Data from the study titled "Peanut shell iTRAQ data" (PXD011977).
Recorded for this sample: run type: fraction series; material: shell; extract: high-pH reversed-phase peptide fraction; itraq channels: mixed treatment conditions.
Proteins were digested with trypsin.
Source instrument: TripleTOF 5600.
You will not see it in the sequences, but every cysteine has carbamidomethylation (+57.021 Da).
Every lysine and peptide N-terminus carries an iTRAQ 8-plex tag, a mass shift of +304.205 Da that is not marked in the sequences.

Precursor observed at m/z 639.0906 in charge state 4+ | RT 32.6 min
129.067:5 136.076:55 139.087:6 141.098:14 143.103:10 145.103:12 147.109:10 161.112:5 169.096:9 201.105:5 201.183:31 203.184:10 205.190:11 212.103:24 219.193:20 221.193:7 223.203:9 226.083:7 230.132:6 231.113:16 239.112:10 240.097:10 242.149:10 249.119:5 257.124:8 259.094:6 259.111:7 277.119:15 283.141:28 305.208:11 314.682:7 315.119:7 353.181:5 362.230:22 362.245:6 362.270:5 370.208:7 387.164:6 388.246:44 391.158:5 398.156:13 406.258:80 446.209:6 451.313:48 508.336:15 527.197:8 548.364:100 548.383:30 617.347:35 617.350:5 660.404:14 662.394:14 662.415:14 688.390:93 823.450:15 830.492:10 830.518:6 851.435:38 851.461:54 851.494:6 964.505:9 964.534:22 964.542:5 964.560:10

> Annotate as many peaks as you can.
y1 = 451.313, y2 = 548.364, y3 = 662.415, y5 = 830.492, b1 = 406.258, b3 = 617.350, b4 = 688.390, b5 = 851.461, b6 = 964.542, internal-PA = 169.096, internal-PN = 212.103, internal-LQ = 242.149, internal-QQ = 257.124, internal-FE = 277.119, internal-PNA = 283.141, internal-LQQ = 370.208, internal-FEN = 391.158, Imm-Y = 136.076, cleaved tag = 305.208

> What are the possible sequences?
TPNAYILQQFENPANPK
How sure: confident

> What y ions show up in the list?
y1, y2, y3 and y5.

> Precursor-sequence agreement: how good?
The mass error is -20.2 ppm, as the calculated m/z is 639.1035.

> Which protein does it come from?
Cysteine synthase (Ahy_A09g044323, A0A445BK32), residues 142 to 158 (other genes whose proteins hold it: 1).

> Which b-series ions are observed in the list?
b1, b3, b4, b5 and b6.